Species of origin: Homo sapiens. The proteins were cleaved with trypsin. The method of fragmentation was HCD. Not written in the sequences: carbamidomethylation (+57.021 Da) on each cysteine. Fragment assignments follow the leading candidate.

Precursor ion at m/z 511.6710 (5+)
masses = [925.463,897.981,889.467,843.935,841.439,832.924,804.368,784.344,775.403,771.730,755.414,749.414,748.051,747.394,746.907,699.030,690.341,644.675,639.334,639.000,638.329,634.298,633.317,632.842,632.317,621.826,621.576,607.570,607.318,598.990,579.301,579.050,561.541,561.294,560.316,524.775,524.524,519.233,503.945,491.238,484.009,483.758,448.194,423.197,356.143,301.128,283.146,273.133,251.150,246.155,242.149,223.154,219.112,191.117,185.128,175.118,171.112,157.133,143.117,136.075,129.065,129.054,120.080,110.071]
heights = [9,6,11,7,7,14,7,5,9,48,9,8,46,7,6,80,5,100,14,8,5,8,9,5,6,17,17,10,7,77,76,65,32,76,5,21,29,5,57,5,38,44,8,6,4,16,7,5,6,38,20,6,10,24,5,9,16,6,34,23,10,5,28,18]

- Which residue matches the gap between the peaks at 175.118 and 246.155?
  The peaks are 71.037 apart, matching alanine (A) with residue mass 71.037.

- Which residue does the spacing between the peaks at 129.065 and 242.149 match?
  The separation is 113.084, consistent with leucine or isoleucine (L/I) at residue mass 113.084.

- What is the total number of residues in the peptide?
  22 residues in total.

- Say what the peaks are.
  175.118 = y(1), 246.155 = y(2), 560.316 = y(9)++, 755.414 = y(12)++, 503.945 = y(12)+++, 841.439 = y(14)++, 561.294 = y(14)+++, 897.981 = y(15)++, 598.990 = y(15)+++, 644.675 = y(16)+++, 699.030 = y(17)+++, 748.051 = y(18)+++, 771.730 = y(19)+++, 129.065 = b(2), 242.149 = b(3), 746.907 = y(12)-NH3++, 832.924 = y(14)-NH3++, 889.467 = y(15)-NH3++, 639.334 = precursor++++, 143.117 = int. GI-CO, 157.133 = int. IA-CO, 171.112 = int. GI, 185.128 = int. IA, 191.117 = int. AF-CO, 219.112 = int. AF, 223.154 = int. HL-CO, 251.150 = int. HL, 273.133 = int. YH-CO, 301.128 = int. YH, 423.197 = int. HLGD, 448.194 = int. FYH, 519.233 = int. AFYH, 110.071 = immonium H, 120.080 = immonium F, 136.075 = immonium Y

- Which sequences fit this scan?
  #1 AGIAFYHLGDYARALRYLQEAR | firm, 99%

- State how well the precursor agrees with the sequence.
  The calculated m/z comes out at 511.6721, for an error of -2.1 ppm.